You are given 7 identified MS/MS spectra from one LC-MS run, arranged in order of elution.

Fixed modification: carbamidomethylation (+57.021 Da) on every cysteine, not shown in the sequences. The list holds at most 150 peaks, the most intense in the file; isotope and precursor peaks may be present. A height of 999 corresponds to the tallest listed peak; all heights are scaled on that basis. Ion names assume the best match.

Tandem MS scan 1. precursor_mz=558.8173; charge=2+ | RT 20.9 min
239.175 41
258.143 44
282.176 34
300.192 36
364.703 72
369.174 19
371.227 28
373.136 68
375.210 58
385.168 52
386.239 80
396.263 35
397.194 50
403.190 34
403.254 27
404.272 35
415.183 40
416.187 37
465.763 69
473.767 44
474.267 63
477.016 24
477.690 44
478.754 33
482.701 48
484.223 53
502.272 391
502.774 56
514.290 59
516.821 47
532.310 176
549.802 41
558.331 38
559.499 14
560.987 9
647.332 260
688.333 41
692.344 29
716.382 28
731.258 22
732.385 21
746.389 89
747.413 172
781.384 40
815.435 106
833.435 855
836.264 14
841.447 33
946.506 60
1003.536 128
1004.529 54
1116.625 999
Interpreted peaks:
532.310	y4
647.332	y5 +D
746.389	y6 +V
833.435	y7 +S
946.506	y8 +I
473.767	y8²⁺
1003.536	y9 +G
502.272	y9²⁺
371.227	b4
386.239	y3-NH3
514.290	y4-H2O
364.703	y6-H2O²⁺
815.435	y7-H2O
549.802	prec-H2O²⁺
1116.625	prec
258.143	int GIS
300.192	int ISV
373.136	int DEQ
502.774	y9²⁺+i
Putative peptide: LGISVDEQKK
P(correct): 99%
Modified residues: none
Calculated monoisotopic mass: 1115.6186 Da
Precursor mass error: +1.3 ppm
Bonds covered: 6 of 9
Protein: Iron-regulated ABC transporter membrane component SufB (SAMN05444388_101759, A0A1M6Q7D5)
Location: 114-123
Observed mass: 1115.620 Da
Order not fixed by the main ion series: E7-K10

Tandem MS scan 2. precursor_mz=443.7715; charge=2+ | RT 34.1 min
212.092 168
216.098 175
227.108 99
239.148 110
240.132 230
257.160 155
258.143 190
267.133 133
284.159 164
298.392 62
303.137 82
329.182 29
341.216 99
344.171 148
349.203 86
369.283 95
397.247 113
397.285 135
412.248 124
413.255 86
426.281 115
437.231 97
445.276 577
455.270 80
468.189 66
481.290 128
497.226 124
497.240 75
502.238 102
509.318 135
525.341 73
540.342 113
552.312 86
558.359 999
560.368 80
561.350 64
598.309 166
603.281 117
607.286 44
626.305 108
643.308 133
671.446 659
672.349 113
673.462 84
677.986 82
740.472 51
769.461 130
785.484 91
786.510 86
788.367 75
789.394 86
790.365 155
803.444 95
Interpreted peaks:
558.359	y5
671.446	y6 +L
785.484	y7 +N
216.098	b2 +TN
329.182	b3 +L
257.160	y2-H2O
258.143	y2-NH3
341.216	int NLI
Putative peptide: TNLIGIQK
P(correct): 90%
Modified residues: none
Calculated monoisotopic mass: 885.5284 Da
Precursor mass error: +0.1 ppm
Bonds covered: 3 of 7
Observed mass: 885.528 Da
Order not fixed by the main ion series: I4-K8

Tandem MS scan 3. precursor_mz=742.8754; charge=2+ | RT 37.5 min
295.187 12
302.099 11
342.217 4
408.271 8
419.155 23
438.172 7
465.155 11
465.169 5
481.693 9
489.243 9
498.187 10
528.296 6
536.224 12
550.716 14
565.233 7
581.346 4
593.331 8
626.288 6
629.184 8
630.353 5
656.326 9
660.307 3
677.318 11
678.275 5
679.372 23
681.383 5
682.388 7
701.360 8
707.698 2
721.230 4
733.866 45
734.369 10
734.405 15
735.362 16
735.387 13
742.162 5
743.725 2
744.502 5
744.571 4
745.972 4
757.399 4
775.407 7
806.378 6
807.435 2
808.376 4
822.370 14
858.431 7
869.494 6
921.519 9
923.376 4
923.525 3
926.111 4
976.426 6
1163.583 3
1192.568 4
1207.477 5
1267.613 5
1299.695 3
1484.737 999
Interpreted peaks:
679.372	y6
921.519	y8 +NK
302.099	b3 +EGD
465.155	b4 +Y
678.275	b6 +VN
806.378	b7 +K
733.866	prec-H2O²⁺
1484.737	prec
734.369	prec-H2O²⁺+i
Putative peptide: EGDYVNKGQSLFK
P(correct): 90%
Modified residues: none
Calculated monoisotopic mass: 1483.7307 Da
Precursor mass error: +3.7 ppm
Bonds covered: 5 of 12
Observed mass: 1483.736 Da
Order not fixed by the main ion series: E1-D3, G8-K13

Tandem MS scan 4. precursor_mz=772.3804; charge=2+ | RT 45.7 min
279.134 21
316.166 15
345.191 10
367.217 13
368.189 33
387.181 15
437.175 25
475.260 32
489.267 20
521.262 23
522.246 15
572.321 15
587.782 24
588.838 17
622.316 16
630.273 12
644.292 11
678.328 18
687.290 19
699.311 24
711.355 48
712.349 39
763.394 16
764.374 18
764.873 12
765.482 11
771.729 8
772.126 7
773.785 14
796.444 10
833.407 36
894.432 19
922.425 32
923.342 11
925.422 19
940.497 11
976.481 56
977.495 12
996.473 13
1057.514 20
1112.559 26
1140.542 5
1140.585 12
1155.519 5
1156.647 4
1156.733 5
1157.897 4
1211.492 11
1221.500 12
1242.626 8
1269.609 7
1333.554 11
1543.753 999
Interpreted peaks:
475.260	y4
622.316	y5 +F
833.407	y7 +PN
996.473	y8 +Y
711.355	b5
922.425	b7 +PN
1140.542	b9 +FA
699.311	b11²⁺ +QE
387.181	y3-NH3
368.189	b3-NH3
1543.753	prec
Putative peptide: RDLYYPNFAQEK
P(correct): 90%
Modified residues: none
Calculated monoisotopic mass: 1542.7467 Da
Precursor mass error: -0.3 ppm
Bonds covered: 6 of 11
Protein: Probable protein-translocating porin PorT (SAMN05444388_101475, A0A1M6QV27)
Location: 101-112
Observed mass: 1542.746 Da
Order not fixed by the main ion series: R1-Y4, P6-N7, Q10-E11

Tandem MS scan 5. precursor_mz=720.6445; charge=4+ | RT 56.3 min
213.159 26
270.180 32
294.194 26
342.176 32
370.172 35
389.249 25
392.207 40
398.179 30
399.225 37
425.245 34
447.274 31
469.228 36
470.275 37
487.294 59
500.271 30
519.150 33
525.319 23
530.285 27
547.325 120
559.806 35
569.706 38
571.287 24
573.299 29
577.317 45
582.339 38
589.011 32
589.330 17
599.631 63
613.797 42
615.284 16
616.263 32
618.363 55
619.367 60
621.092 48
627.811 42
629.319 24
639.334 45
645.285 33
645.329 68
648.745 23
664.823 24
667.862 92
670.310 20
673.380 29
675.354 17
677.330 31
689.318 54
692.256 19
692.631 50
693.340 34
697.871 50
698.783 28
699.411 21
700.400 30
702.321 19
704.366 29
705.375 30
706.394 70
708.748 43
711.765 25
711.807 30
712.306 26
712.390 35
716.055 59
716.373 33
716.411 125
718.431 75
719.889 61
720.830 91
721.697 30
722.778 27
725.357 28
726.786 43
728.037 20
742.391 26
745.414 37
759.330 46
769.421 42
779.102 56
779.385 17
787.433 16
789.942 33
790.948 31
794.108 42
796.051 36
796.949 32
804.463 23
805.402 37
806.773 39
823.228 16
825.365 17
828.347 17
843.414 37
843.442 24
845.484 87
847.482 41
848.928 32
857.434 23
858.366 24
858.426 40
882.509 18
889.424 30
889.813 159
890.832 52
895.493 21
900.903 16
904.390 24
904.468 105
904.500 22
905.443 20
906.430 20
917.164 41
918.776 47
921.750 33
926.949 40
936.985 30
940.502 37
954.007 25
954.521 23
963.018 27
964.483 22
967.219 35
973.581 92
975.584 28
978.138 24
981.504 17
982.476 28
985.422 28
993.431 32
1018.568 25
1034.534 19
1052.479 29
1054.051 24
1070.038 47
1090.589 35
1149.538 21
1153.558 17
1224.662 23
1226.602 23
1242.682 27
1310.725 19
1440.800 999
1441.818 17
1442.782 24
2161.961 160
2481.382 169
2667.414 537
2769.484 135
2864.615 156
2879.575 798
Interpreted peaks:
389.249	y3 +ITR
547.325	y5 +TG
618.363	y6 +A
845.484	y8 +QV
973.581	y9 +K
487.294	y9²⁺
789.942	y15²⁺
794.108	y23³⁺
2481.382	y24 +T
2667.414	y26 +GE
889.813	y26³⁺
213.159	b2 +IV
270.180	b3 +G
399.225	b4 +E
500.271	b5 +T
857.434	b9
904.468	b18²⁺
954.007	b19²⁺ +V
530.285	y5-NH3
699.411	y7-H2O
700.400	y7-NH3
2879.575	prec
370.172	int PSAN
470.275	int NVKQ
Putative peptide: IVGETGGKDFIIAHPSANVKQVATGITR
P(correct): 90%
Modified residues: none
Calculated monoisotopic mass: 2878.5665 Da
Precursor mass error: -6.1 ppm
Bonds covered: 12 of 27
Protein: L-glutamate gamma-semialdehyde dehydrogenase (SAMN05444388_101152, A0A1M5FX64)
Location: 290-317
Observed mass: 2878.549 Da
Order not fixed by the main ion series: I1-V2, G6-D9, F10-A13, H14-N18, Q21-V22, T24-G25, I26-R28

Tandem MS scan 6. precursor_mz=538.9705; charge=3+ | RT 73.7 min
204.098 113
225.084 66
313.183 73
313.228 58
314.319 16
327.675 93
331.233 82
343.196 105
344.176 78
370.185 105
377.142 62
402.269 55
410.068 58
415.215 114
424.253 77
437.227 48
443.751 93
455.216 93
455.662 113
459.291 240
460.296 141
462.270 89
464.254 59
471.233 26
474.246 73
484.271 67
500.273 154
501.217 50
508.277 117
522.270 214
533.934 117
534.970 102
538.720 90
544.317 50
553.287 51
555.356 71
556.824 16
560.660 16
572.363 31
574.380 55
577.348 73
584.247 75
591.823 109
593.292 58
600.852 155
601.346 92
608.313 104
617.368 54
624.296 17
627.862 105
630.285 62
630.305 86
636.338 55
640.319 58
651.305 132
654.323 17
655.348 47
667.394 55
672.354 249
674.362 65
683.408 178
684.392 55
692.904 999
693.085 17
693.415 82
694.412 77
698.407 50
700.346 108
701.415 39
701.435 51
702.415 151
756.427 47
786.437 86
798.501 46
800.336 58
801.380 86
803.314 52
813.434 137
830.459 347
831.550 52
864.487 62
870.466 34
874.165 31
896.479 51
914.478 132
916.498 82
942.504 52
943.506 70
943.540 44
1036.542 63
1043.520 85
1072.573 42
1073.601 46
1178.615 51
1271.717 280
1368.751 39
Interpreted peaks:
331.233	y3 +LAK
402.269	y4 +A
459.291	y5 +G
701.415	y7 +EI
830.459	y8 +E
943.540	y9 +L
1072.573	y10 +E
1271.717	y12 +AK
692.904	y13²⁺ +I
462.270	y13³⁺
344.176	b3 +TEI
415.215	b4 +A
672.354	b6 +KE
914.478	b8 +LE
1043.520	b9 +E
522.270	b9²⁺
683.408	y7-H2O
684.392	y7-NH3
813.434	y8-NH3
327.675	b6-H2O²⁺
896.479	b8-H2O
313.183	int GALA
500.273	int KELE
501.217	int ELEE
460.296	y5+i
Putative peptide: TEIAKELEEIGALAK
P(correct): 99%
Modified residues: none
Calculated monoisotopic mass: 1613.8876 Da
Precursor mass error: +1.3 ppm
Bonds covered: 11 of 14
Protein: Valine--tRNA ligase (valS, A0A1M5NIA2)
Location: 318-332
Observed mass: 1613.890 Da
Order not fixed by the main ion series: T1-E2, L13-K15

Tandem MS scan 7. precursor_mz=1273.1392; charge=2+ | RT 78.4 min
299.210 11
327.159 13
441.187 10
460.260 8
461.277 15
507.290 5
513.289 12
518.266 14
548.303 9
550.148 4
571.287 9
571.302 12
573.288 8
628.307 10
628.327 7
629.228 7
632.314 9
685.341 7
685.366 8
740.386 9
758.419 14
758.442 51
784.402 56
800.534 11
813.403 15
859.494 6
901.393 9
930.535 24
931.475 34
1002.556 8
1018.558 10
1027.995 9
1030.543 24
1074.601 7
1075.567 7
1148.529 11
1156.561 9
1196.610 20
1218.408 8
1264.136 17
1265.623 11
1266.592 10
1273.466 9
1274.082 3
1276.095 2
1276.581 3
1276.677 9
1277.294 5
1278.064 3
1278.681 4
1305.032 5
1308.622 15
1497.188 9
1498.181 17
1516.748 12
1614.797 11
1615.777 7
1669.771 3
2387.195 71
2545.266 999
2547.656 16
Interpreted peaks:
461.277	y4
548.303	y5 +S
758.442	y7 +PL
859.494	y8 +T
930.535	y9 +A
1074.601	y11 +GS
1614.797	y15
2387.195	y23
571.287	b6
628.307	b7 +G
685.341	b8 +G
784.402	b9 +V
931.475	b10 +F
1030.543	b11 +V
1308.622	b13 +DY
1615.777	b16 +YGS
1264.136	prec-H2O²⁺
2545.266	prec
Putative peptide: ASPAMLGGVFVDYYGSATPLSQVSK
P(correct): 90%
Modified residues: none
Calculated monoisotopic mass: 2544.2570 Da
Precursor mass error: +2.7 ppm
Bonds covered: 14 of 24
Protein: Ribosome-recycling factor (frr, A5FMF6)
Location: 35-59
Observed mass: 2544.264 Da
Order not fixed by the main ion series: A1-S2, P3-L6, D12-Y13, G15-S16, P19-L20, Q22-K25

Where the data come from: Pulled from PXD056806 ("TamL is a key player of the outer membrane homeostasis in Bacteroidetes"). Source species: Flavobacterium johnsoniae. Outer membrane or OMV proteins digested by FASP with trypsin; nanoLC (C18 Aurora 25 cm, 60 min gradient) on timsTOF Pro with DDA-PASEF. Sample details: medium: CYE medium. Enzyme: trypsin. The mass spectrometer used for acquisition was timsTOF Pro.